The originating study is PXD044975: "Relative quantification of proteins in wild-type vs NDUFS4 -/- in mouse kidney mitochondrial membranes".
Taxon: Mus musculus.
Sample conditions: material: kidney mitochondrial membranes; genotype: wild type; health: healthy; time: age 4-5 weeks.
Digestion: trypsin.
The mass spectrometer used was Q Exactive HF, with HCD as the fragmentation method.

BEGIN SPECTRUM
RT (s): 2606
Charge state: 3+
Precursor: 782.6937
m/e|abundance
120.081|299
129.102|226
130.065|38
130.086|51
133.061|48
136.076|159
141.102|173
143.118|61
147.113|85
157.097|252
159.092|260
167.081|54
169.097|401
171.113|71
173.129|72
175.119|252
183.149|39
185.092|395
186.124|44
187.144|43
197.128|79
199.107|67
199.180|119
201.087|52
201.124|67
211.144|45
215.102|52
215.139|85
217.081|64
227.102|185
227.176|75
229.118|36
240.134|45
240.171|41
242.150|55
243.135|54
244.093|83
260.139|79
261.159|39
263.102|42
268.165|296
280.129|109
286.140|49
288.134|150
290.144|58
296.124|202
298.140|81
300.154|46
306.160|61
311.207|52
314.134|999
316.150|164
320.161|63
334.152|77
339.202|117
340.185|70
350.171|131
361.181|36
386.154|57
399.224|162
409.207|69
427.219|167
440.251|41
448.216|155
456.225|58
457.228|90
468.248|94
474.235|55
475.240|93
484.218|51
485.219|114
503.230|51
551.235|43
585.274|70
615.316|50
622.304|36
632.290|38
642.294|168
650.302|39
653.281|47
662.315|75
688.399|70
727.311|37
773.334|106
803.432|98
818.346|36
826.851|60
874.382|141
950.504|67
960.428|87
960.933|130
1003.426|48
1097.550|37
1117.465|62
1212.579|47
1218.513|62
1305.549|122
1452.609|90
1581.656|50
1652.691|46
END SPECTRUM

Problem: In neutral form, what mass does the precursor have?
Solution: 2345.059 Da, from (m/z − 1.00728) × 3.

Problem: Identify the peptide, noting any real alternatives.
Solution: SPELPAVAEFSTNETMGHSADR (almost certain)

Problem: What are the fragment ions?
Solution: 314.134: b3, 169.097: internal-PA, 185.092: b2, 120.081: imm. F, 268.165: internal-PAV, 157.097: a2, 175.119: y1, 296.124: b3-H2O, 227.102: internal-PE, 141.102: internal-PA-CO, 642.294: y6, 427.219: b4, 399.224: a4, 448.216: y4, 874.382: y8, 960.933: y18^2+ isotope, 1305.549: y12, 339.202: internal-PAVA, 773.334: y7, 1452.609: y13, 960.428: y18^2+, 215.139: internal-EL-CO, 244.093: internal-NE, 171.113: internal-AV, 585.274: y5, 340.185: internal-PEL, 409.207: b4-H2O, 199.107: internal-PE-CO, 1117.465: y10, 1218.513: y11, 143.118: internal-AV-CO, 826.851: y15^2+, 290.144: y2, 242.150: internal-AVA, 243.135: internal-EL, 167.081: b2-H2O, 201.087: internal-AE, 1581.656: y14, 615.316: internal-PAVAEF, 286.140: a3, 1003.426: y9, 653.281: y12^2+, 300.154: internal-VAE, 1652.691: y15, 211.144: internal-LP, 183.149: internal-LP-CO, 361.181: y3, 818.346: y15-NH3^2+

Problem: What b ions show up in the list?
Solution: b2, b3 and b4.